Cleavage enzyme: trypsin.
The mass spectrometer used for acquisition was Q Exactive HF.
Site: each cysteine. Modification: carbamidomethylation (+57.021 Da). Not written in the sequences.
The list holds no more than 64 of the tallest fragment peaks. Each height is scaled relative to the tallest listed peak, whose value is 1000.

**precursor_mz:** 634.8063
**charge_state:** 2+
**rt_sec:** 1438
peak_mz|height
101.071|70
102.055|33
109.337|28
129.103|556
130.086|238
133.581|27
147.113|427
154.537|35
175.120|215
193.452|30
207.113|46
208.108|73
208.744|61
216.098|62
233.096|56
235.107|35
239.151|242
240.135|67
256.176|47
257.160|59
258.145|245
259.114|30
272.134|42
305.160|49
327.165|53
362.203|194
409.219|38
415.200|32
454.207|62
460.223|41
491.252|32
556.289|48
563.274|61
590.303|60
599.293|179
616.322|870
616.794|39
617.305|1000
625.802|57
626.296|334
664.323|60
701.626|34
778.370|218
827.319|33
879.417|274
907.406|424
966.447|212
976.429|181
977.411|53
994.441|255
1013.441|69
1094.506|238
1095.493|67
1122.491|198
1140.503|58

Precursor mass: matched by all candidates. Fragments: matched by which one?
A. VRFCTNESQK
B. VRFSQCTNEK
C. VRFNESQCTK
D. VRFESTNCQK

Option A: VRFCTNESQK. Series b and y, matched ions: 12 for A, 7 for B, 4 for C and 5 for D.

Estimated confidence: 99%
Labelled peaks:
* 101.071 = immonium Q
* 102.055 = immonium E
* 129.103 = y1-H2O+
* 130.086 = y1-NH3+
* 147.113 = y1+
* 216.098 = int(TN)
* 239.151 = b2-NH3+
* 256.176 = b2+
* 257.160 = y2-H2O+
* 258.145 = y2-NH3+
* 362.203 = y3+
* 454.207 = b7++
* 491.252 = y4+
* 563.274 = b4+
* 625.802 = precursor-H2O++
* 626.296 = precursor-NH3++
* 664.323 = b5+
* 778.370 = b6+
* 879.417 = a7+
* 907.406 = b7+
* 966.447 = a8+
* 976.429 = b8-H2O+
* 977.411 = b8-NH3+
* 994.441 = b8+
* 1013.441 = y8+
* 1094.506 = a9+
* 1122.491 = b9+